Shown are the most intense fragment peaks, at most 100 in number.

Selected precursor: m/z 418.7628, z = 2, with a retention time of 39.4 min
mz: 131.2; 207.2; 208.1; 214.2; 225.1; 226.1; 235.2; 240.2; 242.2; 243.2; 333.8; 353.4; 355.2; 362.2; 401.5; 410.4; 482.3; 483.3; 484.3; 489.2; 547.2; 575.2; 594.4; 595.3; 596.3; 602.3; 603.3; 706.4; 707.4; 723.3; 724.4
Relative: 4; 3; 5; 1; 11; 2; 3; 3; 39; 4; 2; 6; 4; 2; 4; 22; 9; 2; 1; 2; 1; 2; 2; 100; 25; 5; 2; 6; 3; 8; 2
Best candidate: AVAEILSK[+6.0201], about even
Observed mass: 835.511 Da
Ions assigned:
* 214.2 = a3
* 240.2 = y2
* 242.2 = b3
* 595.3 = y5
* 596.3 = y5 M+1

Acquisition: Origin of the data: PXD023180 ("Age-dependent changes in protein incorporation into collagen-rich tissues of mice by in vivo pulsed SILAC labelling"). The biological source of the sample is Mus musculus. Sample details: treatment: pulsed SILAC heavy lysine diet. The proteins were cleaved with trypsin. The technique used to fragment the peptides was CID. Expect fragment mass errors of up to 0.5 m/z.